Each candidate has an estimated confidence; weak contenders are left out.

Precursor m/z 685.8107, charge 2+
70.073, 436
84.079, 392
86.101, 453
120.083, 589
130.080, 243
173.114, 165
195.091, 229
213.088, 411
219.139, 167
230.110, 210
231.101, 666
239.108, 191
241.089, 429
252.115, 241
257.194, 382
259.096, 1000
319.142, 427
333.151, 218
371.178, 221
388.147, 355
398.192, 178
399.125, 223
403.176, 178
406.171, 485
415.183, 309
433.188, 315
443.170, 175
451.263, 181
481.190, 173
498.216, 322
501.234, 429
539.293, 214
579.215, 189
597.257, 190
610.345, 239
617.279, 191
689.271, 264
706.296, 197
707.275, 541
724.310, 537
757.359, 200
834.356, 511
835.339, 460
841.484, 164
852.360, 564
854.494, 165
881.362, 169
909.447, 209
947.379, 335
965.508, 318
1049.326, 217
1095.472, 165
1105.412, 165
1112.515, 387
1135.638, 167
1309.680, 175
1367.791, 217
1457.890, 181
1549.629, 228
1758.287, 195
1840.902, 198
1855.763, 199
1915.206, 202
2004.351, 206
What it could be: {"EEFLQQYNHY": "confident, 99%"}
Mods: none
Calculated mass: 1369.5939 Da
Precursor error: +9.5 ppm
Share of listed intensity explained: 39%
Backbone bonds with an ion: 6 of 9
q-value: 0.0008
Protein: Protein SDA1 homolog (SDAD1, Q9NVU7)
Peak annotations: b2 259.096; a2 231.101; imm. F 120.083; y6 852.360; y5-NH3 707.275; y5 724.310; b3 406.171; y6-NH3 835.339; b4-H2O 501.234; y2 319.142; y8 1112.515; b3-H2O 388.147; y3 433.188; b6-H2O 757.359; y4-NH3 579.215; y8-NH3 1095.472

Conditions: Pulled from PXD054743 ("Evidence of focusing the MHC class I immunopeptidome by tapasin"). Source species: Homo sapiens. Sample conditions: strain: LCL 721.220; material: B-lymphoblast cell line; genotype: HLA-B*44:02 with tapasin; extract: MHC class I immunoaffinity purified peptides, acid eluted; fraction: 7. Which protease was used? None; the peptides were measured undigested. Acquisition instrument: TripleTOF 5600.